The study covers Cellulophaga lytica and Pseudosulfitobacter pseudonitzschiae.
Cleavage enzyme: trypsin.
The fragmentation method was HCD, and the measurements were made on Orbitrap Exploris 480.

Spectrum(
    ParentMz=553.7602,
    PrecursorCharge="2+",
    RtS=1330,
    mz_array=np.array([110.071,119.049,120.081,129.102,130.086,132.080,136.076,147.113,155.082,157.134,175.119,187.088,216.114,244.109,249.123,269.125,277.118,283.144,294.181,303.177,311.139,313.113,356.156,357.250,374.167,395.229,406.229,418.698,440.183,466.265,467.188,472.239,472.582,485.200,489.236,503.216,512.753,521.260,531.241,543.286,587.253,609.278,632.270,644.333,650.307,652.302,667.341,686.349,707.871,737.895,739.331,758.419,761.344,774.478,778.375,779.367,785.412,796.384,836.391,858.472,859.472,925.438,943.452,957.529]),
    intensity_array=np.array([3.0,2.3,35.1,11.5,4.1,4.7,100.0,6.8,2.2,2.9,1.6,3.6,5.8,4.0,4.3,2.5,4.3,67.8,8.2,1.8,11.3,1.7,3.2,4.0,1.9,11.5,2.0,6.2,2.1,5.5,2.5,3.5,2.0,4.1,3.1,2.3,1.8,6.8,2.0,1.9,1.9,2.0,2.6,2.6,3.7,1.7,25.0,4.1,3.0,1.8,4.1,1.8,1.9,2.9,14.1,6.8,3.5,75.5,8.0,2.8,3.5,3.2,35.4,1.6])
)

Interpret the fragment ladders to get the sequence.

The precursor is at m/z 553.7602, its charge is 2+, and its neutral mass is 1105.506 Da.

For the y series, read from the C-terminus and start from water plus a proton (19.018):
y1 147.113: +128.095 = K
y2 294.181: +147.068 = F
y3 395.229: +101.048 = T
y4 466.265: +71.036 = A
y6 667.341: +201.076 = possibly N + S (order not shown)
y7 796.384: +129.043 = E
y8 943.452: +147.068 = F
Beyond the last y ion, up to the whole peptide (MH+): 163.06 = Y

b-ion series, N-terminus onward, starting at 1.007 (a proton):
b2 311.139: +310.132 = possibly F + Y (order not shown)
b3 440.183: +129.044 = E

Partial sequence: YFE<gap 201.076>ATFK.

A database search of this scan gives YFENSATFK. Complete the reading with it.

The gap of 201.076 is NS, calculated 201.075.
Whole peptide: calculated 1105.508 Da, measured 1105.506.

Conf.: 99%
Assignments: 120.081: imm(F), 129.102: y1-18, 130.086: y1-17, 136.076: imm(Y), 147.113: y1, 249.123: int. TF, 277.118: int. FE, 283.144: a2, 294.181: y2, 311.139: b2, 374.167: int. NSAT, 395.229: y3, 440.183: b3, 466.265: y4, 667.341: y6, 778.375: y7-18, 796.384: y7, 925.438: y8-18, 943.452: y8
Probably co-isolated: GWPGNSTVTLTHSATK (3+, m/z 552.95): 244.109: b2, 406.229: y4, 543.286: y5, 644.333: y6, 858.472: y8